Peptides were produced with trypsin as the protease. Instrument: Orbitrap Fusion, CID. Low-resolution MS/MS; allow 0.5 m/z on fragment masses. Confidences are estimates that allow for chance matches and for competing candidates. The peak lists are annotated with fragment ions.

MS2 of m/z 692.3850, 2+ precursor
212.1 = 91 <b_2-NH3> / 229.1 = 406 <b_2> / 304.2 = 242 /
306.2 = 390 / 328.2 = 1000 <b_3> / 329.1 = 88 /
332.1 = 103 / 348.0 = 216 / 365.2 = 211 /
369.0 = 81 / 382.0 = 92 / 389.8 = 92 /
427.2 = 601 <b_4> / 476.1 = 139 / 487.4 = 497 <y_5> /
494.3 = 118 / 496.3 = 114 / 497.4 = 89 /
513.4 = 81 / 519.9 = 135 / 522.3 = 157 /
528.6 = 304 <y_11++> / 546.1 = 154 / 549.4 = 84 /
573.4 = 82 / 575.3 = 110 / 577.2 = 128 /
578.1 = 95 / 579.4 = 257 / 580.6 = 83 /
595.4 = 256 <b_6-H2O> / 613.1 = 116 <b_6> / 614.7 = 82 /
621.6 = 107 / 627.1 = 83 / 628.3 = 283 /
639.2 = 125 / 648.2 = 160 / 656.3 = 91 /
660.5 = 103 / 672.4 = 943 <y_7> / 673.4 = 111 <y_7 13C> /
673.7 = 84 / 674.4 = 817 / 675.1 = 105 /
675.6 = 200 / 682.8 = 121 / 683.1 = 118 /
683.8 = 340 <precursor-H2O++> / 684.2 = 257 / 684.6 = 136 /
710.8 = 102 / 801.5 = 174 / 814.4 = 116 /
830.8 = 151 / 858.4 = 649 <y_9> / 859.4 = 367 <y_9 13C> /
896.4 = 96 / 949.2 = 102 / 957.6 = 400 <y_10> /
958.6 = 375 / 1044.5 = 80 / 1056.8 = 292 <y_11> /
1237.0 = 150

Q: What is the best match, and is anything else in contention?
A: NNVVVSVGKPGSAR
Estimated confidence: 99%
Alternatives: -

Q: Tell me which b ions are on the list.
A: b2, b3, b4 and b6.

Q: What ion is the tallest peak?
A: Ion: b_3. m/z: 328.2. Corresponds to the first 3 residues (NNV), charge 1+.

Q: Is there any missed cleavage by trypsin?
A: None.